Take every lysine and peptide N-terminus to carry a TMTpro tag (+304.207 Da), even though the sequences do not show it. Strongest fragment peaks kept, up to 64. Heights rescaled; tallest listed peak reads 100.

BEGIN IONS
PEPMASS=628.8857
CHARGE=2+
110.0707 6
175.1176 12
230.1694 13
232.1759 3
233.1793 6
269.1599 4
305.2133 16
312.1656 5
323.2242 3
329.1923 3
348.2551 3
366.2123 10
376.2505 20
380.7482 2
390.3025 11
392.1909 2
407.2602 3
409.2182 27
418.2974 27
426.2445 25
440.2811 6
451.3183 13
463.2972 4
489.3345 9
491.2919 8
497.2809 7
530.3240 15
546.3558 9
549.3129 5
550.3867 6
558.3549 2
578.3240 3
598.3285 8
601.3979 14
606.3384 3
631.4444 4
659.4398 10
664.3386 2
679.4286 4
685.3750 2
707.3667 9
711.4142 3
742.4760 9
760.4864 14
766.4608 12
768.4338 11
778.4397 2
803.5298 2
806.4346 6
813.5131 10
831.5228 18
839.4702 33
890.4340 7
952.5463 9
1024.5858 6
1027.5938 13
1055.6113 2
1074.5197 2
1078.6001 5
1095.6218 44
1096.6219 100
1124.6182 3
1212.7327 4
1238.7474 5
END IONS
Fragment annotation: 175.1176: y1, 329.1923: y3, 426.2445: y4, 497.2809: y5, 598.3285: y6, 711.4142: y7, 768.4338: y8, 839.4702: y9, 418.2974: b1, 489.3345: b2, 546.3558: b3, 659.4398: b4, 760.4864: b5, 831.5228: b6, 312.1656: y3-NH3, 409.2182: y4-NH3, 742.4760: b5-H2O, 813.5131: b6-H2O, 390.3025: a1, 631.4444: a4, 803.5298: a6, 305.2133: whole tag
Proposed peptides:
1. IAGITAPPGR, probability 0.99
Chemical formula: C50[13C]7H98N14[15N]2O15; Calculated mass: 1255.7573 Da; Cleavages seen: 8 of 9; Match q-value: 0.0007; Precursor neutral mass: 1255.757 Da; Cleavage: one end was not made by the enzyme

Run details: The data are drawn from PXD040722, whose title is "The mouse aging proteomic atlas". Sample species: Mus musculus. Sample conditions: strain: C57BL/6J; genotype: wild type; mixed in run: ages 6, 15, 24 and 30 months. Proteolysis was carried out with trypsin. For these measurements the instrument was Orbitrap Fusion Lumos.